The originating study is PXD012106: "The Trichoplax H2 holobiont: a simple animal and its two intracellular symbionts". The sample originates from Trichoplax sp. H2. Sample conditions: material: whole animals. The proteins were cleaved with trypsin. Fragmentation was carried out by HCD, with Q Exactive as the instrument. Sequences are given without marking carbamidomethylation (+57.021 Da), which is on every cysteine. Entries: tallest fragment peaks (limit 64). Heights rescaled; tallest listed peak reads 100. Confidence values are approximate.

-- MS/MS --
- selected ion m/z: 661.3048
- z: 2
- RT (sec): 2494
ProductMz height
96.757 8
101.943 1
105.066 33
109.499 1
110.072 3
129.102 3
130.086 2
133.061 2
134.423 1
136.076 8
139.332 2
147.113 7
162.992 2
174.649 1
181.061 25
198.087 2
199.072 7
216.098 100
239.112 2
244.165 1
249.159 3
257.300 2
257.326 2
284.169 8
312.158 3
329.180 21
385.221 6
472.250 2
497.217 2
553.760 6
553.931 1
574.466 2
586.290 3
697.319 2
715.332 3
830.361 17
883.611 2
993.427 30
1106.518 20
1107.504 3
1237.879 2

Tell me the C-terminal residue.
Lysine, i.e. K.

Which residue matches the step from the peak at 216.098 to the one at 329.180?
The match is leucine or isoleucine (L/I): gap 113.082, residue mass 113.084.

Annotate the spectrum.
imm(H) = 110.072 | y1-H2O+ = 129.102 | y1-NH3+ = 130.086 | imm(Y) = 136.076 | y1+ = 147.113 | b2-H2O+ = 198.087 | b2-NH3+ = 199.072 | b2+ = 216.098 | internal TH = 239.112 | y2+ = 284.169 | b3-NH3+ = 312.158 | b3+ = 329.180 | y3+ = 385.221 | y4+ = 472.250 | y8++ = 497.217 | y9++ = 553.760 | y5+ = 586.290 | y6-H2O+ = 697.319 | y6+ = 715.332 | y7+ = 830.361 | y8+ = 993.427 | y9+ = 1106.518

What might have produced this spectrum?
SQLYDENSTHK 0.99